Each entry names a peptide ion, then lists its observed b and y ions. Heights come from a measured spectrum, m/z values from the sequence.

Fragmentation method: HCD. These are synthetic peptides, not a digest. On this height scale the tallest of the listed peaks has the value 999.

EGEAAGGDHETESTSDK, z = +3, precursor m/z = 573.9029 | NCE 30
peak 147.113 60 "y1"
peak 187.071 50 "b2"
peak 262.140 30 "y2"
peak 316.114 30 "b3"
peak 349.172 40 "y3"
peak 450.219 20 "y4"
peak 517.225 90 "y9 2+"
peak 537.251 60 "y5"
peak 574.739 50 "y10 2+"
peak 603.249 110 "y11 2+"
peak 631.760 999 "y12 2+"
peak 666.294 40 "y6"
peak 667.279 679 "y13 2+"
peak 702.797 360 "y14 2+"
peak 767.342 130 "y7"
peak 795.829 80 "y16 2+"
peak 896.384 80 "y8"
peak 1033.443 20 "y9"
peak 1148.470 10 "y10"
peak 1262.513 10 "y12"

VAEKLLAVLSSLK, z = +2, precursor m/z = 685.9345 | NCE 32
peak 147.113 160 "y1"
peak 171.113 390 "b2"
peak 260.197 110 "y2"
peak 300.155 170 "b3"
peak 347.229 150 "y3"
peak 412.766 20 "b8 2+"
peak 428.250 180 "b4"
peak 434.261 270 "y4"
peak 469.308 30 "b9 2+"
peak 512.824 20 "b10 2+"
peak 536.360 280 "y10 2+"
peak 541.334 370 "b5"
peak 547.345 260 "y5"
peak 600.882 160 "y11 2+"
peak 636.400 250 "y12 2+"
peak 646.413 270 "y6"
peak 654.419 200 "b6"
peak 717.451 669 "y7"
peak 725.456 130 "b7"
peak 824.524 170 "b8"
peak 830.535 999 "y8"
peak 937.608 70 "b9"
peak 943.619 809 "y9"
peak 1024.640 20 "b10"
peak 1071.714 190 "y10"
peak 1111.672 20 "b11"
peak 1200.756 150 "y11"
peak 1224.756 10 "b12"
peak 1271.793 20 "y12"

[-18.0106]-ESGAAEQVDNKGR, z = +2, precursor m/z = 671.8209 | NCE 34
peak 175.119 60 "y1"
peak 199.071 20 "b2"
peak 232.140 220 "y2"
peak 256.093 50 "b3"
peak 327.130 999 "b4"
peak 360.235 100 "y3"
peak 398.167 539 "b5"
peak 408.720 90 "y7 2+"
peak 473.241 110 "y8 2+"
peak 474.278 380 "y4"
peak 508.760 200 "y9 2+"
peak 527.210 210 "b6"
peak 544.278 40 "y10 2+"
peak 572.789 60 "y11 2+"
peak 589.305 549 "y5"
peak 655.268 50 "b7"
peak 688.374 519 "y6"
peak 754.337 40 "b8"
peak 816.432 490 "y7"
peak 945.475 410 "y8"
peak 1016.512 220 "y9"

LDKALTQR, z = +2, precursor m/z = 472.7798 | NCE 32
peak 175.119 100 "y1"
peak 229.118 70 "b2"
peak 303.178 40 "y2"
peak 357.213 40 "b3"
peak 358.724 380 "y6 2+"
peak 404.225 230 "y3"
peak 416.238 250 "y7 2+"
peak 428.250 140 "b4"
peak 517.309 529 "y4"
peak 541.334 20 "b5"
peak 588.346 999 "y5"
peak 716.441 270 "y6"
peak 831.468 230 "y7"

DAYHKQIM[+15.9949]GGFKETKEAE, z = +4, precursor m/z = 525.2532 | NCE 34
peak 148.060 999 "y1"
peak 187.071 284 "b2"
peak 219.098 305 "y2"
peak 244.100 11 "b4 2+"
peak 348.140 32 "y3"
peak 350.135 21 "b3"
peak 354.168 11 "b9 3+"
peak 372.177 105 "b6 2+"
peak 373.175 21 "b10 3+"
peak 417.714 74 "y7 2+"
peak 428.719 63 "b7 2+"
peak 452.555 11 "y12 3+"
peak 476.235 147 "y4"
peak 487.194 95 "b4"
peak 491.248 32 "y8 2+"
peak 495.241 21 "y13 3+"
peak 502.237 95 "b8 2+"
peak 507.910 63 "b13 3+"
peak 519.759 32 "y9 2+"
peak 537.940 105 "y14 3+"
peak 548.269 168 "y10 2+"
peak 577.283 284 "y5"
peak 583.626 389 "y15 3+"
peak 584.291 273 "b15 3+"
peak 615.289 95 "b5"
peak 621.787 84 "y11 2+"
peak 627.305 53 "b16 3+"
peak 632.793 53 "b11 2+"
peak 637.980 179 "y16 3+"
peak 650.984 74 "b17 3+"
peak 661.660 21 "y17 3+"
peak 678.329 42 "y12 2+"
peak 696.840 32 "b12 2+"
peak 706.325 158 "y6"
peak 742.359 32 "y13 2+"
peak 743.347 84 "b6"
peak 806.406 84 "y14 2+"
peak 834.420 32 "y7"
peak 856.431 21 "b7"
peak 1095.532 21 "y10"

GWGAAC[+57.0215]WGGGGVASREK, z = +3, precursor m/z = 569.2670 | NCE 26
peak 147.113 20 "y1"
peak 244.108 160 "b2"
peak 301.130 40 "b3"
peak 372.167 20 "b4"
peak 459.244 40 "y10 2+"
peak 552.283 60 "y11 2+"
peak 590.326 30 "y5"
peak 632.299 100 "y12 2+"
peak 667.817 200 "y13 2+"
peak 703.336 100 "y14 2+"
peak 731.846 999 "y15 2+"
peak 860.458 10 "y9"
peak 917.480 40 "y10"
peak 1103.559 20 "y11"

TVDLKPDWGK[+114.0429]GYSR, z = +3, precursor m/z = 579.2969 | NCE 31
peak 175.119 100 "y1"
peak 201.123 360 "b2"
peak 262.151 30 "y2"
peak 316.150 120 "b3"
peak 362.690 70 "y5 2+"
peak 391.201 30 "y6 2+"
peak 425.214 30 "y3"
peak 429.234 50 "b4"
peak 482.236 330 "y4"
peak 484.241 50 "y7 2+"
peak 590.281 300 "y9 2+"
peak 654.328 280 "y10 2+"
peak 710.870 220 "y11 2+"
peak 724.374 60 "y5"
peak 768.384 999 "y12 2+"
peak 781.395 130 "y6"
peak 817.918 80 "y13 2+"
peak 967.474 150 "y7"
peak 1082.501 40 "y8"
peak 1179.554 679 "y9"